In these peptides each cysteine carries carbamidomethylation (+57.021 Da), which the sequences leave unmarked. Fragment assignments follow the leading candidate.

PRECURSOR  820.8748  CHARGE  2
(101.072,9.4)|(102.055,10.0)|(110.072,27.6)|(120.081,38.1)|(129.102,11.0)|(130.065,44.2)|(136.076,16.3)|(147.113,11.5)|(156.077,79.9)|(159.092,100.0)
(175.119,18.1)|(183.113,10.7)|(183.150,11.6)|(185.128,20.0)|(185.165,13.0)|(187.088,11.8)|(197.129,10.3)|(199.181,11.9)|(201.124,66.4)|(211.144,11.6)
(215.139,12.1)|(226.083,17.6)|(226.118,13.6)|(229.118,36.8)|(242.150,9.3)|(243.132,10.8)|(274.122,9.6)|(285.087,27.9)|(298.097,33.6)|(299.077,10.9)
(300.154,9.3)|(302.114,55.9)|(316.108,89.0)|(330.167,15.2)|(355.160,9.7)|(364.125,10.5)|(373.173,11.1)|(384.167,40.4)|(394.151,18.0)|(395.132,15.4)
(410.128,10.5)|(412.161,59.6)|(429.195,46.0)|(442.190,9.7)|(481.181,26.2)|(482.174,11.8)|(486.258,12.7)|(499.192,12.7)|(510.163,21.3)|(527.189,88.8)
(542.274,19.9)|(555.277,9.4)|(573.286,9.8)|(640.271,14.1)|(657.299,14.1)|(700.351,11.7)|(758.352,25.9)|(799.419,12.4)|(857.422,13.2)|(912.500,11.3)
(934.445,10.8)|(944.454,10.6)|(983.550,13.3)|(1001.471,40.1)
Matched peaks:
ion	m/z
imm(Q)	101.072
imm(H)	110.072
y1	156.077
imm(W)	159.092
internal-VT-18	183.113
internal-VT	201.124
b2	226.083
internal-DL	229.118
internal-LC	274.122
y2-18	298.097
internal-WD	302.114
y2	316.108
internal-TDI	330.167
internal-DLGS	373.173
a3	384.167
b3-18	394.151
b3-17	395.132
b3	412.161
y3	429.195
a4	499.192
b4-17	510.163
b4	527.189
y4	542.274
b5	640.271
y5	657.299
y6	758.352
y7	857.422
y8	944.454
y9	1001.471
Peptide: (pyro)-QNWDLGSVTDILCH
Estimated confidence: 0.99
Could also be: none in contention
Modifications: cyclisation to pyroglutamate on the N-terminus; Molecular formula: C71H105N19O24S; Share of listed intensity explained: 67%; Bond coverage: 12 of 13; From protein: Alpha-mannosidase 2 (MAN2A1, Q16706); Organism: Homo sapiens; Precursor neutral mass: 1639.735 Da

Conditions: Sample source (organism): Homo sapiens. Experimental condition: material: breast tumour tissue (FFPE) spiked with super-SILAC mix. These are HCD spectra.